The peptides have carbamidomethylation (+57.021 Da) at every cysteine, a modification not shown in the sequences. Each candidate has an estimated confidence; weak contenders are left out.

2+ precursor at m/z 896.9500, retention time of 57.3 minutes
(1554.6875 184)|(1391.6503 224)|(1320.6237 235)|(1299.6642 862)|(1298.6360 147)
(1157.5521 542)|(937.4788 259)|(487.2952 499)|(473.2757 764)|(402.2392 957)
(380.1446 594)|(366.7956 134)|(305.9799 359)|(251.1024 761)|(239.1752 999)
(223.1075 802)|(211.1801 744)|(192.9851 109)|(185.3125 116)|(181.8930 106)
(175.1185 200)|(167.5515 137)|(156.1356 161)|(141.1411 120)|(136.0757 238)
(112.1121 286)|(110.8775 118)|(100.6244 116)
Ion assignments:
175.1185 y1
487.2952 y4
937.4788 y8
1157.5521 y10
1320.6237 y11
1391.6503 y12
239.1752 b2
402.2392 b3
473.2757 b4
211.1801 a2
136.0757 immonium Y
Sequence: (+26)-VLYAYGYYTGEPSKR
Certainty: probable, 90%
Competing matches: none in contention
Mods: an acetaldehyde adduct on the N-terminus
Monoisotopic mass: 1791.8832 Da
Precursor error: +1.3 ppm
Bonds covered: 7 of 14
From protein: Glutathione S-transferase 3, mitochondrial (MGST3, O14880)
Species: Homo sapiens
Precursor neutral mass: 1791.885 Da

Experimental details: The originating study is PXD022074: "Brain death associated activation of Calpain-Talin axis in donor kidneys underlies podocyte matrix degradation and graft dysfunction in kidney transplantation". The sample comes from Homo sapiens. Conditions of this sample: run type: fraction series; material: kidney cortex biopsy, pooled; fraction: gel slice 22. Protein digestion was performed with trypsin. Source instrument: Q Exactive HF.